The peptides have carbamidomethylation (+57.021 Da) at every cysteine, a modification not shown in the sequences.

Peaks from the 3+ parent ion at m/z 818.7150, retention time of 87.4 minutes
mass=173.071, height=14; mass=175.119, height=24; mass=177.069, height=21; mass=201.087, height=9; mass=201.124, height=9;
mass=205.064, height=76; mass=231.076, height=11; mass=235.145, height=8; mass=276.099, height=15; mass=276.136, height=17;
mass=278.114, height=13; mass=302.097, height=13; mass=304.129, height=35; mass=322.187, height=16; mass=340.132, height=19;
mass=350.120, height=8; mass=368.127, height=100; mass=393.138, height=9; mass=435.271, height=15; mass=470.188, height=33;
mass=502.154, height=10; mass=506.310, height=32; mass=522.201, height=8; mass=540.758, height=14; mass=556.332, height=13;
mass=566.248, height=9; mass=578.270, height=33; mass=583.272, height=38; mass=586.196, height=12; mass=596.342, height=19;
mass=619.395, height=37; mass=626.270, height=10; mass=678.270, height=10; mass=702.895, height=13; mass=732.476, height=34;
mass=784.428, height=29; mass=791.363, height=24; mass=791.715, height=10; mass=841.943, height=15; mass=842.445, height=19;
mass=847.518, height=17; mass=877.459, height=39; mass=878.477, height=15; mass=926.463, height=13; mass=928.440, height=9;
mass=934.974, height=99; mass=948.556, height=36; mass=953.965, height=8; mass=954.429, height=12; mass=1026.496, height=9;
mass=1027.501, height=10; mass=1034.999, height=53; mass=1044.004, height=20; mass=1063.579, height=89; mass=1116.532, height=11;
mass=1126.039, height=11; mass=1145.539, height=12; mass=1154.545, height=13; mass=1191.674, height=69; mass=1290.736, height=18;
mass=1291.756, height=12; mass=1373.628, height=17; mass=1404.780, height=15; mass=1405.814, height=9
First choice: M[Oxidation]GYW[Dioxidation]DADYNVKDTDILALFR
Confidence in the match: 0.90
Mods: oxidation on M1 and dioxidation on W4
Chemical formula: C110H160N26O36S
Calculated mass: 2453.1209 Da
Mass error: +0.9 ppm
Bonds covered: 17 of 19
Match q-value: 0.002
Protein match: Ribulose bisphosphate carboxylase large chain (rbcL, D1J7D6)
Species: Ectocarpus siliculosus
Neutral mass: 2453.123 Da
Fragment annotation:
b3 368.127
y16^2 934.974
y9 1063.579
b2 205.064
y10 1191.674
y17-H2O^2 1034.999
y15^2 877.459
y5 619.395
y8 948.556
b3-CH4SO 304.129
y6 732.476
y4 506.310
y13^2 784.428
y1 175.119
a2 177.069
y17^2 1044.004
a3 340.132
y14^2 isotope 842.445
y10^2 596.342
y11 1290.736
y2 322.187
y3 435.271
y14^2 841.943
y12 1404.780
y16-NH3^2 926.463
int(DAD) 302.097
y12^2 702.895
int(YN) 278.114
b4 586.196
y19-NH3^2 1145.539
y18-H2O^2 1116.532
int(DYN) 393.138
b4-CH4SO 522.201
b3-H2O 350.120

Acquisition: The sample is from Ectocarpus siliculosus. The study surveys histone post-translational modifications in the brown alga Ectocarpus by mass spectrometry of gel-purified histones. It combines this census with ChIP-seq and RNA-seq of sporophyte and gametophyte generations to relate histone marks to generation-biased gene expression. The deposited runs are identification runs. Recorded for this sample: strain: Ec32; material: histones from isolated nuclei; extract: acid-extracted histones, SDS-PAGE gel band, protease digest. Protein digestion was performed with trypsin. Mass spectrometer Q Exactive HF-X, fragmentation HCD.